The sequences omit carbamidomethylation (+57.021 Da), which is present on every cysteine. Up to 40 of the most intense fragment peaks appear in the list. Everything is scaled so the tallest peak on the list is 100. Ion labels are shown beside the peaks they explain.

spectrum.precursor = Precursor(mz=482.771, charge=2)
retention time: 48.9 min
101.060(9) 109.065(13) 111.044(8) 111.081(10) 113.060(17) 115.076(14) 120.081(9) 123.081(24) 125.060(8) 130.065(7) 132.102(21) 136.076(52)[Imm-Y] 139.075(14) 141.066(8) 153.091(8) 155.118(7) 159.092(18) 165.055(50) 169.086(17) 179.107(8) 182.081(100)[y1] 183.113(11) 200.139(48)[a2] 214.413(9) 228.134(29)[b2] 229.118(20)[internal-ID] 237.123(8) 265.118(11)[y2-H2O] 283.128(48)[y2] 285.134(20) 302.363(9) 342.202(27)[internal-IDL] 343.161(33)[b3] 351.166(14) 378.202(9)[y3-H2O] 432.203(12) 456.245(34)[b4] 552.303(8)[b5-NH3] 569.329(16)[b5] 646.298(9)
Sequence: NIDLLLTY
Posterior probability: 99%
Matched intensity: 55% | Cleavages seen: 6 of 7 | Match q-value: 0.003 | Peptide ends: one end was not made by the enzyme | Residues whose order the peaks leave open: N1-I2

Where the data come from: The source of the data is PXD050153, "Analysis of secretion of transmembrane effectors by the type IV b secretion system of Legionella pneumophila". The sample was sourced from Legionella pneumophila. Digestion enzyme: trypsin. Instrument used: Q Exactive. Fragmentation used: HCD.